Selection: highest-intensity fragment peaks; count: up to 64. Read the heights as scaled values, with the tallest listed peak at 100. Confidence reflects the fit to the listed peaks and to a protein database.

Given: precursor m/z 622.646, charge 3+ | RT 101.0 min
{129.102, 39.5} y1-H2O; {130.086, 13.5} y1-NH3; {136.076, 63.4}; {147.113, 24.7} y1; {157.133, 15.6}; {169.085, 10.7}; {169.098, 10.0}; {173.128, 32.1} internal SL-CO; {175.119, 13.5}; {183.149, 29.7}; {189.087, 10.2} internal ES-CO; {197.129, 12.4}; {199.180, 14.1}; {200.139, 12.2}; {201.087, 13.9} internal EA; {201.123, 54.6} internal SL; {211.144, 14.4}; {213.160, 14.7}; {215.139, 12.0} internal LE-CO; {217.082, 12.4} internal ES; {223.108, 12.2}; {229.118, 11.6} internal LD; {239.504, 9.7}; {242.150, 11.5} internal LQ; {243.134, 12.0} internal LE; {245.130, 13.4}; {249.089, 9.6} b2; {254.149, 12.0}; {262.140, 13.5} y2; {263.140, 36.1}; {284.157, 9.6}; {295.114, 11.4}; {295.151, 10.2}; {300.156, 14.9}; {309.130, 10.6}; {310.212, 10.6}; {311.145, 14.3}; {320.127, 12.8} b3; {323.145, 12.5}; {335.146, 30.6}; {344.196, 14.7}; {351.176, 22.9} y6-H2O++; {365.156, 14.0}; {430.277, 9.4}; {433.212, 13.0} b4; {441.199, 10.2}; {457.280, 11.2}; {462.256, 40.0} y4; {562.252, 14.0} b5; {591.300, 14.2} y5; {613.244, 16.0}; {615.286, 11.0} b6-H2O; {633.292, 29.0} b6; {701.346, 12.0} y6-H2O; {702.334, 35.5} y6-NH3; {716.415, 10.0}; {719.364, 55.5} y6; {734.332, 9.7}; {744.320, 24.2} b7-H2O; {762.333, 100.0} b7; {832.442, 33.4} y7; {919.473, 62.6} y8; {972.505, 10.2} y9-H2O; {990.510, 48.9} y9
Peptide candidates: {"TM[Oxidation]ALEAEIASLQESLDK as its M+1 isotope": "99%"}
Modified residues: oxidation on M2; Calculated mass: 1863.9136 Da; Explained intensity: 61%; Bonds covered: 14 of 16; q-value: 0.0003

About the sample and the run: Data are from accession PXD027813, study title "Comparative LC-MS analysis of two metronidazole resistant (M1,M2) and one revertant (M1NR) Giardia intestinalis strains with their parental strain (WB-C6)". Sample source (organism): Giardia lamblia ATCC 50803. Cleaved with trypsin. The spectra come from Q Exactive Plus, and fragmentation was by HCD.